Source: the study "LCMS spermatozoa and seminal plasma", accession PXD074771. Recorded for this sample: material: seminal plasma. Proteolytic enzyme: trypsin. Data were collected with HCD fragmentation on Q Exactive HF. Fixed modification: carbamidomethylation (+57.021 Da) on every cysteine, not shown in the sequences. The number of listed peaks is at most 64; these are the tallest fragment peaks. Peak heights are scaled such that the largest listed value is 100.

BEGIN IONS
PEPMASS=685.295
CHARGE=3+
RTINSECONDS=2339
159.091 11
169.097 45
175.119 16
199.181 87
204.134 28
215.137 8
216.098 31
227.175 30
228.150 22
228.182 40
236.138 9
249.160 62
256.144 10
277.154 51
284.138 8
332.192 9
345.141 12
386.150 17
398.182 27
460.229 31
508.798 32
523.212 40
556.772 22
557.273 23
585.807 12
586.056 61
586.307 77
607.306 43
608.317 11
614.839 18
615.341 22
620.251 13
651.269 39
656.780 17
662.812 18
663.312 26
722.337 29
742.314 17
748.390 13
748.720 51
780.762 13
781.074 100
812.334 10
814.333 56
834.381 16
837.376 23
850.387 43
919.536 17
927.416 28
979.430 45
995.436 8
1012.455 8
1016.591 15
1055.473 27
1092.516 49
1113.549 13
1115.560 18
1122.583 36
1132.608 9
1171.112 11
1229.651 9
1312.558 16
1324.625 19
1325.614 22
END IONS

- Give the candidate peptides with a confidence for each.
  1) SQEPWNPCQLYQGMCR (confidence 99%)

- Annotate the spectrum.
  159.091 (immonium W); 175.119 (y1); 216.098 (b2); 345.141 (b3); 523.212 (y4); 651.269 (y5); 656.780 (y10++); 742.314 (b6); 814.333 (y6); 927.416 (y7); 1055.473 (y8); 1312.558 (y10)

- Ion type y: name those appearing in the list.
  y1, y4, y5, y6, y7, y8 and y10.

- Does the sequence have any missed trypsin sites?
  No missed cleavages.

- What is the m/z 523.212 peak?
  Peak at m/z 523.212, assigned y4: the last 4 residues (GMCR), charge 1+.